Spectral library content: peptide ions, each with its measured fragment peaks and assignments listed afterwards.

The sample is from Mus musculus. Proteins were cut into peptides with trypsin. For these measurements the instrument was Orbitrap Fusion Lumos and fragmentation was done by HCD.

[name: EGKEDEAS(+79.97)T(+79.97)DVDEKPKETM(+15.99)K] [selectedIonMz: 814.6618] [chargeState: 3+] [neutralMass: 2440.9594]
(749.381, 100) <y6>
(685.388, 71) <y6-CH4SO>
(743.673, 67)
(541.227, 37) <b5-H2O>
(722.340, 36)
(426.199, 35) <b4-H2O>
(776.329, 33)
(240.134, 33)
(749.676, 32)
(743.340, 32)
(408.189, 22)
(444.210, 20) <b4>
(494.758, 19) <y8-H2O++>
(782.331, 19)
(542.223, 18)
(722.002, 18)
(610.811, 16) <y10++>
(226.155, 16)
(775.997, 15)
(331.198, 15) <y3-CH4SO>
(395.197, 15) <y3>
(667.372, 15)
(737.336, 15)
(297.158, 14) <b3-H2O>
(741.306, 14) <b7-H2O>
(1057.552, 14) <y9-CH4SO>
(503.767, 14) <y8++>
(504.697, 13)
(559.244, 13)
(728.017, 13)
(1121.552, 12) <y9>
(779.871, 12)
(966.402, 12)
(678.345, 12)
(869.901, 12)
(524.235, 12) <y4>
(439.245, 12) <y7++>
(523.213, 11)
(731.367, 11)
(186.122, 11)
(736.341, 11)
(450.162, 11)
(776.989, 11)
(1008.381, 11)
(178.232, 11)
(496.196, 11)
(1240.494, 10)
(688.280, 10) <b6>
(703.840, 10)
(957.923, 10)
(529.280, 10)
(901.903, 10)
(670.269, 10) <b6-H2O>
(471.766, 10) <y8-CH4SO++>
(706.662, 10)
(687.662, 9)
(1369.529, 9)
(605.950, 9)
(224.102, 9)
(315.167, 9) <b3>
(958.440, 9)
(245.076, 8)
(169.060, 8) <b2-H2O>
(422.930, 8)
Confidence: 99%

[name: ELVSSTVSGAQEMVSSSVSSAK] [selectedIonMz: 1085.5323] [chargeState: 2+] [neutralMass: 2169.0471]
(752.377, 100) <y8>
(243.134, 82) <b2>
(215.139, 70) <a2>
(1454.677, 69) <y15>
(1367.635, 59) <y14>
(228.134, 56)
(392.212, 55) <y4>
(178.231, 53)
(227.103, 47)
(982.493, 45) <y10>
(665.343, 44) <y7>
(757.386, 39)
(1111.531, 39) <y11>
(1232.604, 37)
(213.087, 37)
(756.382, 36)
(578.316, 36) <y6>
(851.449, 34) <y9>
(1368.661, 34)
(1426.689, 32)
(762.365, 31)
(411.226, 31) <b4-H2O>
(1310.659, 31)
(240.134, 30)
(1239.575, 30) <y12>
(229.118, 30)
(187.107, 30) <internal-VS>
(258.109, 29) <internal-QE>
(169.097, 29) <internal-VS-H2O>
(183.150, 29)
(655.864, 29)
(1554.748, 28)
(959.412, 28)
(175.119, 27)
(357.175, 27)
(916.485, 26)
(342.204, 26) <b3>
(788.413, 25)
(224.102, 25)
(356.148, 24)
(167.081, 23)
(656.354, 23)
(588.730, 22)
(384.278, 21)
(612.252, 21)
(180.920, 20)
(157.098, 19)
(170.206, 18)
Confidence: 99%

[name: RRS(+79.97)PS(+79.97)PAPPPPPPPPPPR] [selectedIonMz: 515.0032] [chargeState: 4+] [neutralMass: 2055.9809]
(456.678, 100) <b7++>
(580.821, 81)
(637.363, 62)
(505.204, 57) <b8++>
(545.303, 52)
(629.810, 41)
(660.382, 31) <y6>
(563.329, 28) <y5>
(594.291, 27)
(369.224, 26) <y3>
(509.784, 26)
(672.882, 26)
(757.374, 25)
(171.112, 24)
(686.351, 22)
(537.314, 22)
(580.320, 21)
(446.265, 20)
(544.801, 17)
(597.335, 15)
(173.092, 14)
(337.139, 13) <b8+++>
(482.308, 12)
(856.432, 12)
(629.311, 12)
(509.281, 11)
(593.789, 10)
(721.869, 10)
(369.489, 10) <b9+++>
(175.118, 9) <y1>
(284.197, 9)
(466.275, 9) <y4>
(185.128, 8)
(636.862, 8)
(157.133, 8)
(392.737, 7)
(687.410, 7)
(758.364, 6)
(407.689, 6) <b7-H3PO4++>
(646.370, 6)
(428.722, 5)
(239.175, 5)
(589.828, 5)
(272.164, 5)
(442.680, 5)
(628.350, 4)
(784.462, 4)
(558.776, 4)
(260.106, 4)
(319.196, 4)
(375.131, 4)
(456.217, 4) <b8-H3PO4++>
(554.310, 4)
(401.838, 4) <b10+++>
(330.695, 3) <y6++>
(685.849, 3)
(740.297, 3)
(672.381, 3)
(559.358, 3)
(681.888, 3)
(854.484, 3) <y8>
(655.387, 3)
(379.185, 3)
(912.360, 3)
Confidence: 99%

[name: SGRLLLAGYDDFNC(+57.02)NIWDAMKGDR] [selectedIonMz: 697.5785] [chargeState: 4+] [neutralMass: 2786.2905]
(768.472, 100) <b8>
(978.445, 96) <y8>
(640.414, 52) <b6>
(677.339, 51) <y6>
(711.452, 48) <b7>
(792.368, 47) <y7>
(527.328, 38) <b5>
(1161.583, 36) <b11>
(347.168, 36) <y3>
(1058.496, 34)
(740.328, 34) <y12++>
(752.392, 33)
(175.118, 32) <y1>
(193.097, 31) <internal-GY-CO>
(275.081, 30) <internal-NC(+57.02)>
(1057.491, 27)
(931.520, 25)
(683.307, 21) <y11++>
(928.886, 21) <y15++>
(814.363, 21)
(1046.560, 21) <b10>
(306.714, 20)
(683.459, 19) <a7>
(1091.527, 18) <y9>
(813.852, 17) <y13++>
(612.417, 16) <a6>
(1205.581, 16) <y10>
(874.961, 16)
(201.124, 15)
(971.473, 15)
(884.444, 15)
(499.335, 15) <a5>
(883.424, 15)
(754.411, 14)
(970.466, 14)
(961.433, 14)
(475.259, 14) <y4>
(336.118, 14) <internal-GYD>
(1092.507, 14)
(606.303, 14) <y5>
(195.088, 14)
(159.092, 13) <y4+++>
(503.302, 13)
(885.433, 13)
(603.282, 13) <y10++>
(847.332, 12)
(203.121, 12)
(920.402, 12)
(301.161, 12) <b3>
(489.726, 12) <y8++>
(178.239, 12)
(839.445, 12)
(871.385, 12) <y14++>
(296.196, 11)
(221.090, 11) <internal-GY>
(454.230, 11)
(589.268, 11) <y5-NH3>
(679.341, 11)
(1171.577, 11)
(901.444, 10)
(258.144, 10)
(731.480, 10)
(407.154, 10) <internal-AGYD>
(173.128, 10)
Confidence: 99%